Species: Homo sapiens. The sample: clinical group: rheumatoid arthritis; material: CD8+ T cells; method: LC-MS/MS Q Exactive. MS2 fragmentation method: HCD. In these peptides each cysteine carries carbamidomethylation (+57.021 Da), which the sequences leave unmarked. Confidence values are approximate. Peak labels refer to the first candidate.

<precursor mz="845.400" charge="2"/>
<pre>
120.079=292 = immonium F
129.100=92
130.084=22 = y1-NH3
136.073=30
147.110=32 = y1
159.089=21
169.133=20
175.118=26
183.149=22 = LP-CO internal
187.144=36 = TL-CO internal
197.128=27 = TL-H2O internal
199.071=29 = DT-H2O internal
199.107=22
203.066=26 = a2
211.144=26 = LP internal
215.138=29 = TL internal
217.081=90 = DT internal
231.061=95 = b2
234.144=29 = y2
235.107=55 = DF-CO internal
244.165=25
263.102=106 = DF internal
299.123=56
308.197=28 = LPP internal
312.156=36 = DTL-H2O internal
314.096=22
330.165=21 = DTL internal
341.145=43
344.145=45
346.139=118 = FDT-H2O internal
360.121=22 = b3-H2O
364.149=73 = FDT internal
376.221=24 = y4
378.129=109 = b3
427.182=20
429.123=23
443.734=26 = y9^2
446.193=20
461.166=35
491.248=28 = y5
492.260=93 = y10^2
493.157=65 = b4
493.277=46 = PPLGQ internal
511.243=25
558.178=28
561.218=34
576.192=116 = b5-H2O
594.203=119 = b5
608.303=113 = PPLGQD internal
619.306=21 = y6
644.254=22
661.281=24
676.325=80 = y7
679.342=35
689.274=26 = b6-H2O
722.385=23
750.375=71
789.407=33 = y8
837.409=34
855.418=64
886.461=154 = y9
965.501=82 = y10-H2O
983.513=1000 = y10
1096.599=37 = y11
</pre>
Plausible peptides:
1) DDFDTLPPLGQDAASK | 0.99
Theoretical neutral mass: 1688.7893 Da; Explained intensity: 80%; Organism: Homo sapiens; Order taken from the database: none